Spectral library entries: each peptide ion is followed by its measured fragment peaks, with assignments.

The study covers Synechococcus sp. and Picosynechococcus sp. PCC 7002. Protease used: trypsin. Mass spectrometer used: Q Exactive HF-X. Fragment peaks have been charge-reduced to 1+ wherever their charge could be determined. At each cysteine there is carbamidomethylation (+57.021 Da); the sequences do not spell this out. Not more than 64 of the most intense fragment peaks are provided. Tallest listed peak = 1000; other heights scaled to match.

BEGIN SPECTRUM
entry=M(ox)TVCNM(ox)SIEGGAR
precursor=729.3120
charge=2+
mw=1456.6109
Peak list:
210.823/653
249.090/855 = b2
330.146/293 = b3-H2O
348.155/349 = b3
360.200/420 = y4
432.091/279
478.070/334
489.243/371 = y5
643.211/293
689.361/653 = y7
950.426/553 = y9
1046.464/697 = y10-CH4SO
1110.456/1000 = y10
1443.904/280
END SPECTRUM
Reliability: almost certain, 99%

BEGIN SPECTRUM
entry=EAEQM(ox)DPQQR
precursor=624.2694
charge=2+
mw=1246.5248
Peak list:
201.086/89 = b2
209.883/96
216.098/91
226.119/35 = internal PQ
230.152/33
240.097/100 = internal EQ-H2O
249.052/132
258.109/63 = internal EQ
258.143/46
263.070/50 = internal M(ox)D
267.063/147
275.171/41
303.177/156 = y2
310.176/109
312.120/117 = b3-H2O
315.168/90
329.145/57 = internal AEQ
332.127/46
347.162/36
357.166/34
367.164/38
370.111/54
387.131/39
414.207/43 = y3-NH3
439.130/38
440.179/56 = b4-H2O
485.134/47
502.156/48
511.260/100 = y4-NH3
528.289/1000 = y4
560.313/443
606.295/101
607.270/52
643.316/184 = y5
726.349/71 = y6-CH4SO
790.349/198 = y6
790.902/34
854.410/53 = y7-CH4SO
918.407/97 = y7
982.405/53
983.445/55
END SPECTRUM
Reliability: almost certain, 99%

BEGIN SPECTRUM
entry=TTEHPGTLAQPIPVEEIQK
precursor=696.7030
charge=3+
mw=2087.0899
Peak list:
200.103/38 = internal AQ
211.144/70 = internal PI
221.104/30
257.160/35 = y2-H2O
275.170/34 = y2
294.182/90
322.184/32
326.171/59 = internal PVE
329.217/234
421.734/83 = y7++
455.214/124 = internal PVEE
469.207/54 = b4
517.302/47 = y4
540.307/37
568.300/157 = internal PVEEI
646.339/61 = y5
661.329/43
679.360/36
706.325/46
724.330/33 = b7
834.382/40
837.407/129 = b8
842.457/1000 = y7
908.444/211 = b9
935.477/42
1008.494/38
1036.501/518 = b10
1052.593/180 = y9
1246.645/40 = b12
1837.442/32
END SPECTRUM
Reliability: almost certain, 99%

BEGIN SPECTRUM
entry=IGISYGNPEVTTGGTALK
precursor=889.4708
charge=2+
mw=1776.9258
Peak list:
223.108/134 = internal SY-CO
251.102/77 = internal SY
258.144/116 = internal GIS
260.196/43 = y2
353.221/67 = b4-H2O
371.225/81 = b4
403.198/126
421.207/66 = internal GISY
506.298/47
508.091/62
546.323/101 = y6
626.110/48
647.370/102 = y7
661.327/54
748.415/174 = y8
777.722/54
781.672/62
788.666/54
847.487/109 = y9
976.525/62 = y10
988.342/54
1073.580/1000 = y11
1187.630/108 = y12
1244.640/359 = y13
1407.683/106 = y14
1494.712/86
END SPECTRUM
Reliability: almost certain, 99%

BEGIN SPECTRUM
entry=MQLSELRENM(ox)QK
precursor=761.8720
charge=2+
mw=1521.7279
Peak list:
203.121/217
210.738/47
231.117/87
240.134/48
242.150/59
243.080/191 = b2-NH3
257.160/53 = y2-H2O
258.145/154 = y2-NH3
260.106/1000 = b2
262.151/47
275.171/60 = y2
276.155/116
356.145/82
373.190/176 = b3
458.245/48
502.251/95
503.255/167
504.254/228
533.310/57
545.281/296
571.255/52 = b5-H2O
575.296/53
575.780/46 = y9++
600.324/46
646.328/48
657.292/97
670.333/89
687.840/60 = y11-NH3++
696.352/101 = y11++
734.329/74
741.357/58
743.367/89
744.327/90
821.393/60 = y6
870.476/59 = y7-CH4SO
915.488/478
934.474/136 = y7
987.484/91 = b8
999.519/55 = y8-CH4SO
1002.517/195
1063.512/50 = y8
1069.522/81
1073.534/45 = a9
1086.544/264 = y9-CH4SO
1101.531/76 = b9
1103.560/131
1133.513/58 = y9-NH3
1134.532/60
1150.547/343 = y9
1182.593/69
1184.566/74 = b10-CH4SO
1199.634/376 = y10-CH4SO
1204.605/68
1245.616/121 = y10-H2O
1248.561/69 = b10
1263.637/506 = y10
1291.649/184
1312.621/102 = b11-CH4SO
1327.687/59 = y11-CH4SO
1376.622/47 = b11
1423.688/104
1441.704/114
1458.733/975
1504.714/189
END SPECTRUM
Reliability: almost certain, 99%